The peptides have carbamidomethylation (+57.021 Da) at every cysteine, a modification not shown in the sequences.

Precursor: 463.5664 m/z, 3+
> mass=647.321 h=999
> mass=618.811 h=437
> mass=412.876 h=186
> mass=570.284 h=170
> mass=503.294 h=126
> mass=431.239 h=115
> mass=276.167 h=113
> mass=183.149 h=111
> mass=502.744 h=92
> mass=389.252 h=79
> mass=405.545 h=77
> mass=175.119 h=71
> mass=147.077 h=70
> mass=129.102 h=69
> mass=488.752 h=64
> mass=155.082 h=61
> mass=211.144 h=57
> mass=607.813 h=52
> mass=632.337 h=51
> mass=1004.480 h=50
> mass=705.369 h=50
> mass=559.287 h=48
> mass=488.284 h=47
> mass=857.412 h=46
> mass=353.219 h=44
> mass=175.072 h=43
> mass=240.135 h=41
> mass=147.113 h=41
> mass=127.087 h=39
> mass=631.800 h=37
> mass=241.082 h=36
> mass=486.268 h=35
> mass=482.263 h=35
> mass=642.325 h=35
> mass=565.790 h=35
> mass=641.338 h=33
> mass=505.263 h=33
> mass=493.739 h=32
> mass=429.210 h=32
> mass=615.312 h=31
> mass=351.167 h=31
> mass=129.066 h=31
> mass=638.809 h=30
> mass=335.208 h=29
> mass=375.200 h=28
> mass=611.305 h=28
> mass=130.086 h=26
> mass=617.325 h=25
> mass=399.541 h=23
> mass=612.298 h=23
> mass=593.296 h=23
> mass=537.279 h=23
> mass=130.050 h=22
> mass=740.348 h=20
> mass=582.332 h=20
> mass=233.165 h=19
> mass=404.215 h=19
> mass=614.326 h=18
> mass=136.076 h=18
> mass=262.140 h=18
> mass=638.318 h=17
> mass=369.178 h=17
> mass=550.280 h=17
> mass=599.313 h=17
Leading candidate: SSPLFSQHTAADK - highly likely
Modified residues: none
Formula: C60H93N17O21
Share of listed intensity explained: 18%
Observed mass: 1387.677 Da
Order taken from the database: S6-Q7
Peaks accounted for: 147.113 -> y1, 262.140 -> y2, 404.215 -> y4, 505.263 -> y5, 642.325 -> y6, 857.412 -> y8, 429.210 -> y8++, 1004.480 -> y9, 502.744 -> y9++, 559.287 -> y10++, 607.813 -> y11++, 405.545 -> y11+++, 175.072 -> b2, 129.102 -> y1-H2O, 130.086 -> y1-NH3, 493.739 -> y9-H2O++, 550.280 -> y10-H2O++, 147.077 -> a2
Apparently also in the isolation window: LRQENMELAER, 3+, precursor 463.57. Ions: 175.119 -> y1, 375.200 -> y3, 488.284 -> y4, 617.325 -> y5, 641.338 -> b5

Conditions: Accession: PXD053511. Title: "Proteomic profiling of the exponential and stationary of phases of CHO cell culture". Species of origin: Cricetulus griseus. Sample conditions: strain: CHO-K1GS (non-antibody producing); material: cell pellet; medium: CD FortiCHO with 4 mM L-glutamine; treatment: cycloheximide before harvest; dose: 100 µg/ml for 5 min; time: 96 h (exponential phase). Protease: trypsin. The mass spectrometer used was Orbitrap Eclipse, with HCD as the fragmentation method.